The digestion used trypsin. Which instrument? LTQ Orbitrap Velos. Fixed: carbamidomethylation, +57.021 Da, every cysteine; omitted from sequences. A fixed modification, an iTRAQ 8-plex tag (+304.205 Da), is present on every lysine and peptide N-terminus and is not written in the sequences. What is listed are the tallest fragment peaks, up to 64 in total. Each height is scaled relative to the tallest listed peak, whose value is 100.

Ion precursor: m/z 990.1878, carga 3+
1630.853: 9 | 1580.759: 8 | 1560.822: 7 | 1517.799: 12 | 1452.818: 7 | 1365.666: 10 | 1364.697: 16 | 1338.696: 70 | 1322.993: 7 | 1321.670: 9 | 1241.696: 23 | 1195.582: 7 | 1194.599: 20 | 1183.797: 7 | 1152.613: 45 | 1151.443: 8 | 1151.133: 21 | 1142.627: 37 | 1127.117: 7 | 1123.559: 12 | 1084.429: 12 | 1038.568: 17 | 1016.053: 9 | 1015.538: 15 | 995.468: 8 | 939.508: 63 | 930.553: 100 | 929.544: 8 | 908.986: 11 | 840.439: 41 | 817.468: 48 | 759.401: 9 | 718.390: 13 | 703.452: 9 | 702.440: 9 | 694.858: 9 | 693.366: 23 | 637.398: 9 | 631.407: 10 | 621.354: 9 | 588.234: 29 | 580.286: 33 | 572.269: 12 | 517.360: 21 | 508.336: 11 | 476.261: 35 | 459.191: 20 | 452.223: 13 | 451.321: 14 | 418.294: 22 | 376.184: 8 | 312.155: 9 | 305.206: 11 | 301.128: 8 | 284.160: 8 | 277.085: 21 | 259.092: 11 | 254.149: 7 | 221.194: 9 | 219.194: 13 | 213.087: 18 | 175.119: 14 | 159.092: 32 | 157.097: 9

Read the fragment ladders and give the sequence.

With m/z 990.1878 and charge 3+, the precursor has a neutral mass of 2967.542 Da.

The y-ion series, read from the C-terminus, with a start of 19.018 (water plus a proton):
y1 175.119: +156.101 = R
y3 452.223: +277.104 = a gap (could be N + Y, in either order)
y4 580.286: +128.063 = Q
y5 693.366: +113.080 = L/I
y6 840.439: +147.073 = F
y7 939.508: +99.069 = V
y8 1038.568: +99.060 = V
y9 1152.613: +114.045 = N
y10 1338.696: +186.083 = W
Mass difference, last y ion to MH+: 1629.85 = an open gap

Start at 1.007 (a proton) and follow the b series from the N-terminus:
b1 418.294: +417.287 = L/I with the terminal +304.21
b2 517.360: +99.066 = V
b3 631.407: +114.047 = N
b4 702.440: +71.033 = A
b5 817.468: +115.028 = D
b6 930.553: +113.085 = L/I
b8 1142.627: +212.074 = a gap (could be D + P, in either order)
b9 1241.696: +99.069 = V
b(n) 1630.853: +389.157 = an open gap

Partial sequence: LVNADL<gap 212.074>V<gap 389.157>WNVVFLQ<gap 277.104>R. Leu and Ile weigh the same, so both are written L.

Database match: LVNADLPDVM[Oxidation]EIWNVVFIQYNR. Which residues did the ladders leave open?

PD weighs 212.080, for the gap of 212.074.
M[Oxidation]EI weighs 389.162, for the gap of 389.157.
YN weighs 277.106, for the gap of 277.104.
Calculated mass 2967.547 Da; observed 2967.542 Da.

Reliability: 99%
Ions assigned: y1 = 175.119, y3 = 452.223, y4 = 580.286, y5 = 693.366, y6 = 840.439, y7 = 939.508, y8 = 1038.568, y9 = 1152.613, y10 = 1338.696, b1 = 418.294, b2 = 517.360, b3 = 631.407, b4 = 702.440, b5 = 817.468, b6 = 930.553, b8 = 1142.627, b9 = 1241.696, b11 = 1517.799, b12 = 1630.853, y10-NH3 = 1321.670, PD internal = 213.087, M[Oxidation]E internal = 277.085, WN internal = 301.128, PDV internal = 312.155, PDVM[Oxidation] internal = 459.191, PDVM[Oxidation]E internal = 588.234, immonium W = 159.092